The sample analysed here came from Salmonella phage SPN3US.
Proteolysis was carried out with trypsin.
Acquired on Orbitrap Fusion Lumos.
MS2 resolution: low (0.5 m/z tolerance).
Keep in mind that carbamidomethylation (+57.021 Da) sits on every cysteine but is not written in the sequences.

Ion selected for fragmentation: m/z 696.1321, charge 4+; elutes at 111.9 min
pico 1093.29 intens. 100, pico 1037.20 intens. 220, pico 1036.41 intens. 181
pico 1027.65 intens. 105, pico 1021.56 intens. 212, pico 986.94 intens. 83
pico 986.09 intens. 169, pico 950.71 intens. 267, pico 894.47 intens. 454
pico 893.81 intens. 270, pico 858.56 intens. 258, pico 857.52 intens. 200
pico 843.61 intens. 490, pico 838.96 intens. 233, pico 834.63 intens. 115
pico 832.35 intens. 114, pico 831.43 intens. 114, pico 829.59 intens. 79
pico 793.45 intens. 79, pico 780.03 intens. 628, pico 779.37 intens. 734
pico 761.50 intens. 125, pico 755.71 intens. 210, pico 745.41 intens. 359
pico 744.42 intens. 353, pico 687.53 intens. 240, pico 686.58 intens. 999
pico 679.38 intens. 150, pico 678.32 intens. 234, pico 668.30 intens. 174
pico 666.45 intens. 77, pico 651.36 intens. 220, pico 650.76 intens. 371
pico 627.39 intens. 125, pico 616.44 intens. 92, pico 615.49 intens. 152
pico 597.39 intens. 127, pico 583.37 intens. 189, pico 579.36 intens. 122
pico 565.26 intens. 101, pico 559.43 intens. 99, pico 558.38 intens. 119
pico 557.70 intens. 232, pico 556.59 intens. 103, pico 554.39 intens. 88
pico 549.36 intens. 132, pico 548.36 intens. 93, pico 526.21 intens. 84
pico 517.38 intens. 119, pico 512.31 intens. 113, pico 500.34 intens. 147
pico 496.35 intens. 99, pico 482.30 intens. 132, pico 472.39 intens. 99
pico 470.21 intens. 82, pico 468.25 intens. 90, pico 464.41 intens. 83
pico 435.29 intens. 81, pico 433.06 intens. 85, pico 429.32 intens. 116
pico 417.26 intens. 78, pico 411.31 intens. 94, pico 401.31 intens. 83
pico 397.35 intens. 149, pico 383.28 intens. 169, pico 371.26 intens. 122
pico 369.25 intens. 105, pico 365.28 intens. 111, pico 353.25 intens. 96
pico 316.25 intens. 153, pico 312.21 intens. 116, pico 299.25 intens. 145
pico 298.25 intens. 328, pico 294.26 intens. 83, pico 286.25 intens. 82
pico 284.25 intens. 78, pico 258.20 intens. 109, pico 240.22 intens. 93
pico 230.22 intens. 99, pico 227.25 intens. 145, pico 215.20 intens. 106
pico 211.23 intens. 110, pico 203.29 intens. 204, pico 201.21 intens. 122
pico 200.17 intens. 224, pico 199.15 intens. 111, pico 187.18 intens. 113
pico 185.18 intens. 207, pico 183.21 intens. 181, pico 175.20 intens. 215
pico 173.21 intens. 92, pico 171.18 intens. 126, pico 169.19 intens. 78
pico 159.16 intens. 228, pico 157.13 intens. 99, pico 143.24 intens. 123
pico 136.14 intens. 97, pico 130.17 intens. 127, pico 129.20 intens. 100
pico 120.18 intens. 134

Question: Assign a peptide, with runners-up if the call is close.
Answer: TTLLAPLTALTQWAADRPALQTLCR (0.99)

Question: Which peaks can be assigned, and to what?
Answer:
157.13 → y1-H2O
159.16 → imm. W
175.20 → y1 or a2
298.25 → b3-H2O
316.25 → b3
429.32 → b4
482.30 → b5-H2O
500.34 → b5
549.36 → y4
579.36 → b6-H2O
597.39 → b6
650.76 → y11++
686.58 → y12++
779.37 → y13++
793.45 → b8-H2O
834.63 → b16++ or y14-H2O++
843.61 → y14++
950.71 → y16++
986.09 → y17++
1093.29 → y19++

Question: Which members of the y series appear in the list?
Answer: y4, y11, y12, y13, y14, y16, y17 and y19.

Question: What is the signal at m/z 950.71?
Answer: m/z 950.71 is labelled y16++, which refers to the last 16 residues (LTQWAADRPALQTLCR), charge 2+.

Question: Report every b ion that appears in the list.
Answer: b3, b4, b5 and b6.